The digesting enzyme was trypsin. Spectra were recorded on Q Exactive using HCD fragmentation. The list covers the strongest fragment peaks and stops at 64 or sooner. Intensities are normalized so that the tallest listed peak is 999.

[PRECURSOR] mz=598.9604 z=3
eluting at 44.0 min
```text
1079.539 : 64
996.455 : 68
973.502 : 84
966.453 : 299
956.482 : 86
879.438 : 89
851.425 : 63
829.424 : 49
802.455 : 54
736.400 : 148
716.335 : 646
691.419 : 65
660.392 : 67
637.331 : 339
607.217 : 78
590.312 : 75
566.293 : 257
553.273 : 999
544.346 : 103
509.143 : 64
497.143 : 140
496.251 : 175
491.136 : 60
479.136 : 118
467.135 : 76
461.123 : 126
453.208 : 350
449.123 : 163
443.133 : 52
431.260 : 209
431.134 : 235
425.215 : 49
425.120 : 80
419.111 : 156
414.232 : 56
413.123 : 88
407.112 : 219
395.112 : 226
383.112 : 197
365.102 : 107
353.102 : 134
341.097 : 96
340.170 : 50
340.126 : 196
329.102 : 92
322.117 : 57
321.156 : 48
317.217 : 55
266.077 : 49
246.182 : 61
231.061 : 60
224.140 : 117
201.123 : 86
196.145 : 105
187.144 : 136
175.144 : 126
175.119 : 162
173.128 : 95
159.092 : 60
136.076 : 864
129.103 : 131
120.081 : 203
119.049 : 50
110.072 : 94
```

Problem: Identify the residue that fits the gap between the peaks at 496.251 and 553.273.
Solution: The match is glycine (G): gap 57.022, residue mass 57.021.

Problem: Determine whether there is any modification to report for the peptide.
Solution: No, none to report.

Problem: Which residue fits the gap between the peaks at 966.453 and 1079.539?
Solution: The observed gap, 113.086, agrees with the residue mass of leucine or isoleucine (L/I), 113.084.

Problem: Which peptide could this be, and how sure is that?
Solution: DSHLIAVDDLYGGTYR (high)

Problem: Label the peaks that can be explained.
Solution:
ion	m/z
y1	175.119
y4	496.251
y5	553.273
y6	716.335
y7	829.424
b3	340.126
b4	453.208
b5	566.293
b6	637.331
b7	736.400
b8	851.425
b9	966.453
b10	1079.539
y2-NH3	321.156
b3-H2O	322.117
a4	425.215
internal-DD	231.061
immonium H	110.072
immonium Y	136.076

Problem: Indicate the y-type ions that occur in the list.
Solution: y1, y4, y5, y6 and y7.